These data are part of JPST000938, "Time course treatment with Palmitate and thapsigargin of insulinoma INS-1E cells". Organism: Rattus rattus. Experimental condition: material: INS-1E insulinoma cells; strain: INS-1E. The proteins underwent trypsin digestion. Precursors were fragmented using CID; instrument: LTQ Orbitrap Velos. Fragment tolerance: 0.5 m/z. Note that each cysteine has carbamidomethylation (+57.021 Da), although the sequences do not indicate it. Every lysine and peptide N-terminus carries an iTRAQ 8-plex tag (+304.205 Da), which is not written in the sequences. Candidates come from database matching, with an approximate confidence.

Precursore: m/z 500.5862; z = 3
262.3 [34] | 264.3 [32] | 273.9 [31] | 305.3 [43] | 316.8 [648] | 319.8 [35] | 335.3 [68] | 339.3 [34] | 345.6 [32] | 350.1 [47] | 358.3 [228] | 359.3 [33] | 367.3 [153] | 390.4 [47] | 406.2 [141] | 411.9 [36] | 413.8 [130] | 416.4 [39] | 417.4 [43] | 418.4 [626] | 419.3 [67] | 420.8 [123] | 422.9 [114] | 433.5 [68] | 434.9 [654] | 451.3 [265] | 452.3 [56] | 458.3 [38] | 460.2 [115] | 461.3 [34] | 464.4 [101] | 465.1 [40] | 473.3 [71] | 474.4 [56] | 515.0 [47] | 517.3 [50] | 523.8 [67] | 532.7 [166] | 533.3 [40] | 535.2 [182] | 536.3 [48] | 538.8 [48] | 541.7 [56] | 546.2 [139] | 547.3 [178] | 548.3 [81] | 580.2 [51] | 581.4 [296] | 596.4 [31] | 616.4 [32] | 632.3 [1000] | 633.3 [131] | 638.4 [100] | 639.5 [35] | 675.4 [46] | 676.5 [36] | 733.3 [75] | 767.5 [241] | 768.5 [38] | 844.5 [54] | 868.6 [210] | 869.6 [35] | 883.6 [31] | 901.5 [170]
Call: IYGETPEACR (prob. 0.99)
Molecular formula: C57[13C]7H102N17[15N]O21S
Bond coverage: 8 of 9
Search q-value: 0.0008
Assignments: y5++ 316.8, y2 335.3, y6-H2O++ 358.3, y6++ 367.3, a1 390.4, y3 406.2, b1 418.4, b1 isotope 419.3, y7-H2O++ 422.9, b5++ 434.9, y8-H2O++ 451.3, y8++ 460.2, y4-H2O 517.3, y4 535.2, y4 isotope 536.3, b2 581.4, y5 632.3, y5 isotope 633.3, b3 638.4, b3 isotope 639.5, y6 733.3, b4 767.5, b4 isotope 768.5, b5 868.6, b5 isotope 869.6